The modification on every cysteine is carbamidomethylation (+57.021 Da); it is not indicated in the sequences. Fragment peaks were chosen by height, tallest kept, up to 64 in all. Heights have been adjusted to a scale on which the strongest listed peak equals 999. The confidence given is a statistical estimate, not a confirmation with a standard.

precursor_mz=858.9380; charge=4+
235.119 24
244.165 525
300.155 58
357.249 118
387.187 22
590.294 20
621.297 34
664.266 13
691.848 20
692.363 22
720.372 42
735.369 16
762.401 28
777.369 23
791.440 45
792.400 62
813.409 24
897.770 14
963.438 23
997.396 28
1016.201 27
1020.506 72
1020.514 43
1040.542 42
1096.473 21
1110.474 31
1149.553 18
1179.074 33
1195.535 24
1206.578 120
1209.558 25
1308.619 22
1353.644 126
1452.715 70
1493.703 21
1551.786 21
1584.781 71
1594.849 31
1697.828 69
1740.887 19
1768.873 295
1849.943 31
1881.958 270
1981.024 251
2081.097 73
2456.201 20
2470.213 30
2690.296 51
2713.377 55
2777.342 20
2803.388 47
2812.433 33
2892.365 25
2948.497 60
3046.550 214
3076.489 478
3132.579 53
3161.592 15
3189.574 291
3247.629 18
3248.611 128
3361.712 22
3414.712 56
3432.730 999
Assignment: ALDSPHVGHVVREADNAIVVFGEGGDRYDIPK, 0.99
Modified residues: none; Theoretical neutral mass: 3431.7222 Da; Precursor error: +0.2 ppm; Bond coverage: 18 of 31; Species: Nitrososphaera viennensis; Residues the ladder does not order: P5-H6, G8-D15, G24-D26, R27-D29, P31-K32
Labelled peaks: internal PH at 235.12 | y2 at 244.17 | b3 at 300.16 | y3 at 357.25 | b4 at 387.19 | b17^3 at 590.29 | b6 at 621.30 | b7 at 720.37 | y6 at 791.44 | b15^2 at 792.40 | y9 at 1020.51 | b20^2 at 1040.54 | y10 at 1149.55 | y11 at 1206.58 | y12 at 1353.64 | y13 at 1452.72 | y14 at 1551.79 | b16 at 1697.83 | a17 at 1740.89 | b17 at 1768.87 | y17 at 1849.94 | b18 at 1881.96 | b19 at 1981.02 | y25 at 2713.38 | y26 at 2812.43 | y28 at 3046.55 | b29 at 3076.49 | a30 at 3161.59 | b30 at 3189.57 | y30 at 3248.61 | y31 at 3361.71 | prec at 3432.73

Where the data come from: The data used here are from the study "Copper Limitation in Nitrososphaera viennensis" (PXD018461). The sample derives from Nitrososphaera viennensis EN76. Sample details: strain: EN76; material: cells; treatment: copper limitation (TETA chelator); time: 13 days; extract: TRIzol protein extract. Enzymatic digestion was performed using trypsin. Spectrometer: Q Exactive Plus. Fragments with a clear isotope pattern were recalculated as singly charged ions.